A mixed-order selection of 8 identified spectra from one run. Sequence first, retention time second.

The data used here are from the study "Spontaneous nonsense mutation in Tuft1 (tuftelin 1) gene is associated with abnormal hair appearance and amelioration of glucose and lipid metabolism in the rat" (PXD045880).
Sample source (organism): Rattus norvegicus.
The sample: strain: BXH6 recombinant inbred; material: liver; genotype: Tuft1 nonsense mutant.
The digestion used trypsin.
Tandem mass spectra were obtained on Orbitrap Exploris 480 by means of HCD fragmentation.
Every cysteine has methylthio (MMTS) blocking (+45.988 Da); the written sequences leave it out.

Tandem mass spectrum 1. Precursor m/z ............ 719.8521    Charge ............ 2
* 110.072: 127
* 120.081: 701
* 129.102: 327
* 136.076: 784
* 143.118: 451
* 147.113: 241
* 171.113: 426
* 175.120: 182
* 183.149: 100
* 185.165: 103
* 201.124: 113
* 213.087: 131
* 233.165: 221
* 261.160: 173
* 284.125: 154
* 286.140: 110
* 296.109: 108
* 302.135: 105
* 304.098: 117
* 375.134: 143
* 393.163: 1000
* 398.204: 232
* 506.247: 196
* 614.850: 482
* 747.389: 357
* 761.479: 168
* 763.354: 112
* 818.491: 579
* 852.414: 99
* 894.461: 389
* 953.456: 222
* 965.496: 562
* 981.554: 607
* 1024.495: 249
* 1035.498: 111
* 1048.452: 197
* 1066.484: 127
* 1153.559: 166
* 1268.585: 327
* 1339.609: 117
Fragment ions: 147.11 is y_1, 296.11 is y_2, 393.16 is y_3, 506.25 is y_4, 747.39 is y_7, 894.46 is y_8, 965.50 is y_9, 1153.56 is y_11, 1268.59 is y_12, 171.11 is b_2, 286.14 is b_3, 129.10 is y_1-18, 143.12 is a_2, 304.10 is int. DGM, 375.13 is int. ADGM, 120.08 is Imm-F
Plausible peptides: {"VADGMAFGALLPCK": "99%"}
Recorded at 110.8 min

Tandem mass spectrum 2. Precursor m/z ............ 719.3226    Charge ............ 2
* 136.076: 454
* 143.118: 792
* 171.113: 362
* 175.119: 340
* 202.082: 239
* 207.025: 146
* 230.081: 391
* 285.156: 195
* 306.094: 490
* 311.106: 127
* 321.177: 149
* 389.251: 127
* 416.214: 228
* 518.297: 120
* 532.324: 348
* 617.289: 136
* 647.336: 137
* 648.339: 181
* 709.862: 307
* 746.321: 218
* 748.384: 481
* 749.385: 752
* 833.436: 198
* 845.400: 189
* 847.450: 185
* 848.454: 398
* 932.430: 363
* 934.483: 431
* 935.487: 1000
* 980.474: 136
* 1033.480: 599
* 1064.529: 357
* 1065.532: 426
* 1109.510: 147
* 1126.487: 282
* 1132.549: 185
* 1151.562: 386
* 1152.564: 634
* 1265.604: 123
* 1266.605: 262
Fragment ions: 416.21 is y_4, 617.29 is y_6, 845.40 is y_8, 932.43 is y_9, 1033.48 is y_10, 1132.55 is y_11, 207.03 is b_2, 306.09 is b_3
Plausible peptides: {"GCVVTSVESNPDGK": "99%"}
Another precursor seems to contribute: GLNSESVTEETLR, charge 2, m/z 717.85; its peaks: 171.11 is b_2, 175.12 is y_1, 285.16 is b_3, 389.25 is y_3, 518.30 is y_4, 647.34 is y_5, 748.38 is y_6, 847.45 is y_7, 934.48 is y_8
Recorded at 50.4 min

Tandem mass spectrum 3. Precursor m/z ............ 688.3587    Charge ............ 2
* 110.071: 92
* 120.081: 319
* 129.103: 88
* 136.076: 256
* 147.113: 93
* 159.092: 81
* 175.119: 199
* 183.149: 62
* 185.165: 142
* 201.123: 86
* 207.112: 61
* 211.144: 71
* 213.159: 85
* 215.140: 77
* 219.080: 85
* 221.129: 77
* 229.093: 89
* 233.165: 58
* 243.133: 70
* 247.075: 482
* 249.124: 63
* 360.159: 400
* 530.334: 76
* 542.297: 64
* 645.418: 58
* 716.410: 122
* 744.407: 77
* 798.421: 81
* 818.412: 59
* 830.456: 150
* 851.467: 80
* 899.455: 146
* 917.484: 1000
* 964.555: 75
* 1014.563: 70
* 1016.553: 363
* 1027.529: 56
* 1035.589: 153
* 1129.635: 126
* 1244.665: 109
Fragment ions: 175.12 is y_1, 530.33 is y_4, 716.41 is y_5, 830.46 is y_6, 917.48 is y_7, 1016.55 is y_8, 1129.64 is y_9, 1244.67 is y_10, 247.08 is b_2, 360.16 is b_3, 219.08 is a_2, 185.17 is int. LV-28, 213.16 is int. LV, 215.14 is int. EL-28, 243.13 is int. EL, 542.30 is int. WELI, 159.09 is Imm-W
Plausible peptides: {"MDLVSNWELIR": "99%"}
Recorded at 102.7 min

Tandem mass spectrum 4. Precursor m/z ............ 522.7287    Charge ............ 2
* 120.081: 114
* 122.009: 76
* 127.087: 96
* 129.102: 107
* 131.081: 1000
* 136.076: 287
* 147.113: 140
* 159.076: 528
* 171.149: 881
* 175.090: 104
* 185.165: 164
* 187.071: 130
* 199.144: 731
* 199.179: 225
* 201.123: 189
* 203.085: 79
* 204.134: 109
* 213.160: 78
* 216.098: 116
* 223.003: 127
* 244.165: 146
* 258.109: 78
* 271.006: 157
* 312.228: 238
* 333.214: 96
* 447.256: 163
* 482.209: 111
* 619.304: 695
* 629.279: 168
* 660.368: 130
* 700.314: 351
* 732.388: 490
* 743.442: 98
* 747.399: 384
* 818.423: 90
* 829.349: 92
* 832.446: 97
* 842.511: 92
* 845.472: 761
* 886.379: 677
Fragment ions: 147.11 is y_1, 333.21 is y_3, 482.21 is y_4, 629.28 is y_5, 700.31 is y_6, 886.38 is y_8, 159.08 is b_2, 216.10 is b_3, 129.10 is y_1-18, 131.08 is a_2, 258.11 is int. AGE, 120.08 is Imm-F
Plausible peptides: {"SAGEAFCSVK": "99%"}
Recorded at 53.3 min

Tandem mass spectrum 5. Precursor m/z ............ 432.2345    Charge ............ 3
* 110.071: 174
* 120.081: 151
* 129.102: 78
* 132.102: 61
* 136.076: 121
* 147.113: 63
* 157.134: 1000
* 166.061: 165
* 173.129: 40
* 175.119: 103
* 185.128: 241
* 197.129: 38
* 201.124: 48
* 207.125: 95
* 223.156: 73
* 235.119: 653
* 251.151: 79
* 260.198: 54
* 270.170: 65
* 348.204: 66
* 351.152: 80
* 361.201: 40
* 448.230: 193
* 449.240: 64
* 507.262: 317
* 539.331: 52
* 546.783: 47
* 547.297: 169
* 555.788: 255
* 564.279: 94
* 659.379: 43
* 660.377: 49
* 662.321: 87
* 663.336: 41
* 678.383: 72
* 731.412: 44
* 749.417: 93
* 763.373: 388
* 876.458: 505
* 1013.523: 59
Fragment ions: 175.12 is y_1, 361.20 is y_2, 448.23 is y_3, 547.30 is y_4, 662.32 is y_5, 763.37 is y_6, 876.46 is y_7, 1013.52 is y_8, 507.26 is y_8^2, 555.79 is y_9^2, 185.13 is b_2, 546.78 is y_9-18^2, 157.13 is a_2, 207.13 is int. PH-28, 223.16 is int. HI-28, 235.12 is int. PH, 251.15 is int. HI, 348.20 is int. LPH, 564.28 is int. PHITD, 110.07 is Imm-H
Plausible peptides: {"ALPHITDVSWR": "99%"}
Recorded at 65.9 min

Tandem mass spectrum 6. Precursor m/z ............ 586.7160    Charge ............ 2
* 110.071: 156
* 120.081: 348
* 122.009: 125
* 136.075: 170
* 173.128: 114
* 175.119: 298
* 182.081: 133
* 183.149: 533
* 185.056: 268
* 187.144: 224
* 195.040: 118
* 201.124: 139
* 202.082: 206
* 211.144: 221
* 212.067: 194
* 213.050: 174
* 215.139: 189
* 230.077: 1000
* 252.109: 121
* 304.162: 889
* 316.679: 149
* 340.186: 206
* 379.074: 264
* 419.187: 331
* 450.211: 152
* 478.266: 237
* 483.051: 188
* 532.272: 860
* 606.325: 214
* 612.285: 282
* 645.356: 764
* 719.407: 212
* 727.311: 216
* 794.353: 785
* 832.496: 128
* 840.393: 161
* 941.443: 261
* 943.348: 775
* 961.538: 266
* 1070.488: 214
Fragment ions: 175.12 is y_1, 304.16 is y_2, 419.19 is y_3, 532.27 is y_4, 645.36 is y_5, 794.35 is y_6, 943.35 is y_7, 230.08 is b_2, 379.07 is b_3, 212.07 is b_2-18, 213.05 is b_2-17, 202.08 is a_2
Plausible peptides: {"DNCCILDER": "99%"}
Recorded at 85.8 min

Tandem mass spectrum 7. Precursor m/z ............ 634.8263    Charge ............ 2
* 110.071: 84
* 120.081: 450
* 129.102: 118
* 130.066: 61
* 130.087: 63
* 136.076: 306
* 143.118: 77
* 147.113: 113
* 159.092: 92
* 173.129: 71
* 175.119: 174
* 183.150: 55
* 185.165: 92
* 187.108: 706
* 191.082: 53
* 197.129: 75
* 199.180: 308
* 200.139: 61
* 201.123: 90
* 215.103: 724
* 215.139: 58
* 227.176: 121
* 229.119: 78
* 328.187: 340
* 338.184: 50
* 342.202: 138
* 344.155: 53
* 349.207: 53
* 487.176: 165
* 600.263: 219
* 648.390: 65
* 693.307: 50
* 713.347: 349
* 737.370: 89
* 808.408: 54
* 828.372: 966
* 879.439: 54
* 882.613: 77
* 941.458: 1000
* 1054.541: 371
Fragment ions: 175.12 is y_1, 338.18 is y_2, 487.18 is y_3, 600.26 is y_4, 713.35 is y_5, 828.37 is y_6, 941.46 is y_7, 1054.54 is y_8, 215.10 is b_2, 328.19 is b_3, 187.11 is a_2, 199.18 is int. II-28, 201.12 is int. ID-28, 227.18 is int. II, 229.12 is int. ID, 342.20 is int. IID, 136.08 is Imm-Y
Plausible peptides: {"DVIIDLLCYR": "99%"}
Recorded at 131.2 min

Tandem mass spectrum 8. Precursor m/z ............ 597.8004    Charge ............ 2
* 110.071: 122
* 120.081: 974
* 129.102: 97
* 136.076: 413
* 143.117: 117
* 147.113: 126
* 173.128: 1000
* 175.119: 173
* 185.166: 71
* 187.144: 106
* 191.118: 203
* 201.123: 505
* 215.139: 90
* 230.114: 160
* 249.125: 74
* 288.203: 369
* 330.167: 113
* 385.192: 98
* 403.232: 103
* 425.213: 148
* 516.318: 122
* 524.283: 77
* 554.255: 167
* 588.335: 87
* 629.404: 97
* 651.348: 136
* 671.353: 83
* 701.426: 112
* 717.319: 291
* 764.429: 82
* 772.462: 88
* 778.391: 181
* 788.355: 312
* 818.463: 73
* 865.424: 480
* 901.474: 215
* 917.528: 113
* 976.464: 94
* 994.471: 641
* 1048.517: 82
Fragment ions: 175.12 is y_1, 288.20 is y_2, 403.23 is y_3, 516.32 is y_4, 629.40 is y_5, 778.39 is y_6, 865.42 is y_7, 994.47 is y_8, 201.12 is b_2, 330.17 is b_3, 976.46 is y_8-18, 173.13 is a_2
Plausible peptides: {"SLESCLLDLR": "99%"}
Another precursor seems to contribute: AFPANGALFLAYEYSR, charge 3, m/z 597.30; its peaks: 425.21 is y_3, 554.26 is y_4, 717.32 is y_5, 788.36 is y_6, 1048.52 is y_8
Recorded at 106.8 min